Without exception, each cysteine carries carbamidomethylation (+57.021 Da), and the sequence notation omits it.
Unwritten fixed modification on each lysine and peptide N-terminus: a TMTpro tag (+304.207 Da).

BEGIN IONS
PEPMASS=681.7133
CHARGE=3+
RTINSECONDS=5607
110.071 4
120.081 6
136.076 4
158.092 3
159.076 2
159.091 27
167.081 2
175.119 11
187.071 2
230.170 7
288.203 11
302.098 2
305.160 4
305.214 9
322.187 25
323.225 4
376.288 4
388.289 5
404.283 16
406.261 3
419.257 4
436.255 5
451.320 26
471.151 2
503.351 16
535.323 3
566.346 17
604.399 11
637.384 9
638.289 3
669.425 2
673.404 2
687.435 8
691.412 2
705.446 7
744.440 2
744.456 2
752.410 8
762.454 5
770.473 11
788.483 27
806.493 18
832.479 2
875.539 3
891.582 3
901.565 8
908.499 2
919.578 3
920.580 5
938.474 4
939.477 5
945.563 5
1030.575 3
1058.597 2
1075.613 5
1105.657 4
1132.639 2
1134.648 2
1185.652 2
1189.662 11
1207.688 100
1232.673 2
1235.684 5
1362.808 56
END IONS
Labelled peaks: 451.320 (y1), 566.346 (y2), 637.384 (y3), 752.410 (y4), 938.474 (y6), 404.283 (b1), 503.351 (b2), 604.399 (b3), 705.446 (b4), 806.493 (b5), 919.578 (b6), 1105.657 (b7), 687.435 (b4-H2O), 788.483 (b5-H2O), 901.565 (b6-H2O), 376.288 (a1), 891.582 (a6), 302.098 (int GED), 159.091 (immonium W), 305.214 (whole tag)
Best match: VVTTTLWGEDADK
Certainty: 99%
PTMs: only the fixed ones; Theoretical neutral mass: 2042.1181 Da; Mass error: -0.0 ppm; Explained intensity: 39%; Protein: Replication protein A 70 kDa DNA-binding subunit (Rpa1, Q8VEE4); Protein positions: 364-376; Neutral mass: 2042.118 Da

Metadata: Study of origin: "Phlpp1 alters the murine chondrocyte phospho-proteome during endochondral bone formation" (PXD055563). This sample is of Mus musculus origin. Conditions of this sample: material: chondrocytes; extract: total protein (unenriched); fraction: 07. The proteins were cleaved with trypsin. The mass spectrometer used for acquisition was Orbitrap Fusion Lumos.